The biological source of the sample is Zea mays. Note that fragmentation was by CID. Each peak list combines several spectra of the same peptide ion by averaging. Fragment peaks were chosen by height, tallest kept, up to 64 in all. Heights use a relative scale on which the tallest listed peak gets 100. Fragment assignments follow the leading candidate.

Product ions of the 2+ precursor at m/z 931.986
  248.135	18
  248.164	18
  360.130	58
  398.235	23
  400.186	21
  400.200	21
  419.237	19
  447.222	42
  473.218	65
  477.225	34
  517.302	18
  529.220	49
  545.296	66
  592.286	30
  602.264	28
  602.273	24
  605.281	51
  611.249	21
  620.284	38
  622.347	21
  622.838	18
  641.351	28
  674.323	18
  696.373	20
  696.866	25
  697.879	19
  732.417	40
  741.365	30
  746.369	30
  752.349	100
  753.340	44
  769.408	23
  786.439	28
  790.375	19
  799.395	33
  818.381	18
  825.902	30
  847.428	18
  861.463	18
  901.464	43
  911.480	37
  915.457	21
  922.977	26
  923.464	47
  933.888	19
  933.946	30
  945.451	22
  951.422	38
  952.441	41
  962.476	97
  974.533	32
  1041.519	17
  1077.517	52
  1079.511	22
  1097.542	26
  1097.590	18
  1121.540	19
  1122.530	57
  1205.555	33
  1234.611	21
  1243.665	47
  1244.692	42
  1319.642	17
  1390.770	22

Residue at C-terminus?
The residue is lysine (K).

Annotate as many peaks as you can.
477.225 = y4; 605.281 = y5 +Q; 752.349 = y6 +F; 962.476 = y8 +PL; 1077.517 = y9 +D; 1205.555 = y10 +Q; 790.375 = y13²⁺ +NFL; 825.902 = y14²⁺ +A; 398.235 = b4; 545.296 = b5 +F; 786.439 = b7 +LQ; 901.464 = b8 +D; 847.428 = y7-H2O; 945.451 = y8-NH3; 641.351 = b6-NH3; 769.408 = b7-NH3; 517.302 = a5; 922.977 = parent-H2O²⁺; 923.464 = parent-NH3²⁺; 753.340 = y6 M+1

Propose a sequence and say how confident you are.
VIANFLQDPLFQNDTK
How sure: 0.99

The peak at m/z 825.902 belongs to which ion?
The ion observed at m/z 825.902 is y14²⁺. It represents the last 14 residues (ANFLQDPLFQNDTK), charge 2+.

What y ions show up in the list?
y4, y5, y6, y8, y9, y10, y13 and y14.

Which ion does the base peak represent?
The peak at m/z 752.349 is assigned to y6, which represents the last 6 residues (FQNDTK), charge 1+.

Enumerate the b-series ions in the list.
b4, b5, b7 and b8.